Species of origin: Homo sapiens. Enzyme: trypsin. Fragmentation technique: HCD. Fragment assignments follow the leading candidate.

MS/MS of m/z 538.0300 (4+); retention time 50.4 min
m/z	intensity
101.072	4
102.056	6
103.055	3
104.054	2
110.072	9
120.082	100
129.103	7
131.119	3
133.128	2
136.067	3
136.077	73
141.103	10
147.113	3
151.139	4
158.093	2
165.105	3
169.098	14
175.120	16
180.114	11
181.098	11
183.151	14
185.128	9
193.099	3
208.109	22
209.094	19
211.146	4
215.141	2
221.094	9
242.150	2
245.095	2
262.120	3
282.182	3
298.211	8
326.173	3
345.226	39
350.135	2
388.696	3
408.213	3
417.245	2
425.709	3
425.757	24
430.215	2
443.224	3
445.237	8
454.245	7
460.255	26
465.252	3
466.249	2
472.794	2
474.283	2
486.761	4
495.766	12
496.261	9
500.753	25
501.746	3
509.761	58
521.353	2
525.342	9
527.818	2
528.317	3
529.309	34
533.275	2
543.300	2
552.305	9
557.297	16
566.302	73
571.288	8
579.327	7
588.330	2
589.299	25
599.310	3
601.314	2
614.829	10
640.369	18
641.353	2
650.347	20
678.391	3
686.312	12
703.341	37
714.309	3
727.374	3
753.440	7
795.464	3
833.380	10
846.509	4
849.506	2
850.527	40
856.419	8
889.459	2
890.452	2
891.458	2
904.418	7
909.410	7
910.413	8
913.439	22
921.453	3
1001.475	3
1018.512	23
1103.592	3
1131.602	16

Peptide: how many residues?
It has 19 residues.

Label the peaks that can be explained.
175.120: y1 +R
345.226: y3 +GL
460.255: y4 +D
589.299: y5 +E
703.341: y6 +N
425.709: y7++ +F
921.453: y8 +A
890.452: b8
1018.512: b9 +Q
509.761: b9++
1131.602: b10 +L
566.302: b10++
614.829: b11++ +P
650.347: b12++ +A
158.093: y1-NH3
443.224: y4-NH3
571.288: y5-H2O
686.312: y6-NH3
833.380: y7-NH3
904.418: y8-NH3
408.213: b7-H2O++
500.753: b9-H2O++
557.297: b10-H2O++
102.056: a1
215.141: a2
141.103: internal AP-CO
169.098: internal AP
183.151: internal LP-CO
211.146: internal LP
242.150: internal QL
262.120: internal FN
282.182: internal LPA
454.245: internal RAPE
101.072: imm(Q)
110.072: imm(H)
120.082: imm(F)
891.458: b8 iso1

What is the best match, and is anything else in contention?
ELHRAPEGQLPAFNEDGLR (confident)

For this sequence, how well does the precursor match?
Error in ppm: +9.1 (calculated m/z 538.0251).